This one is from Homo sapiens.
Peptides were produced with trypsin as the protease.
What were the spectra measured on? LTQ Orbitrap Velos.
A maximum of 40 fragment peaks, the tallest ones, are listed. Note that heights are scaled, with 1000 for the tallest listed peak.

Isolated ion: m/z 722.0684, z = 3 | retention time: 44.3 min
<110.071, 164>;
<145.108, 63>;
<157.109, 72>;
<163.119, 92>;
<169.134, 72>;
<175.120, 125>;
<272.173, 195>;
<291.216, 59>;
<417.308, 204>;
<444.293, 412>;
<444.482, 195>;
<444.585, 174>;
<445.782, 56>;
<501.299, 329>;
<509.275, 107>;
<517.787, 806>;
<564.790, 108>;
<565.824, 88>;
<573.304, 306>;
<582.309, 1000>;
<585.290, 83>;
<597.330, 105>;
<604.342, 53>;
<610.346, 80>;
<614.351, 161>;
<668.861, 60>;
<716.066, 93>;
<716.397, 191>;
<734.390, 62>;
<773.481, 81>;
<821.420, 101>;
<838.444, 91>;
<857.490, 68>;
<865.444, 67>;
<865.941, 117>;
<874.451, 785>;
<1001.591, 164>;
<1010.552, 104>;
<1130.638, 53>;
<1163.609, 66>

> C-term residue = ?
That is arginine (R).

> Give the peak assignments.
175.120 -> y_1 +R, 272.173 -> y_2 +P, 614.351 -> y_4 +WR, 838.444 -> y_6 +SH, 517.787 -> y_8++ +PV, 1163.609 -> y_9 +E, 582.309 -> y_9++, 874.451 -> y_15++, 417.308 -> b_1 +(itraq4)-K(itraq4), 773.481 -> b_5, 1001.591 -> b_7 +LD, 501.299 -> b_7++, 1130.638 -> b_8 +E, 565.824 -> b_8++, 157.109 -> y_1-H2O, 597.330 -> y_4-NH3, 734.390 -> y_5-NH3, 821.420 -> y_6-NH3, 509.275 -> y_8-NH3++, 573.304 -> y_9-H2O++, 865.444 -> y_15-H2O++, 865.941 -> y_15-NH3++, 716.066 -> precursor-H2O+++, 716.397 -> precursor-NH3+++, 585.290 -> int(PTSALD), 110.071 -> immonium H, 145.108 -> cleaved tag

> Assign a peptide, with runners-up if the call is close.
1. (itraq4)-K(itraq4)PTSALDEPVSHWRPR | 99%

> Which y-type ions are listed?
y1, y2, y4, y6, y8, y9 and y15.

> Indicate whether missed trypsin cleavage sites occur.
There are none.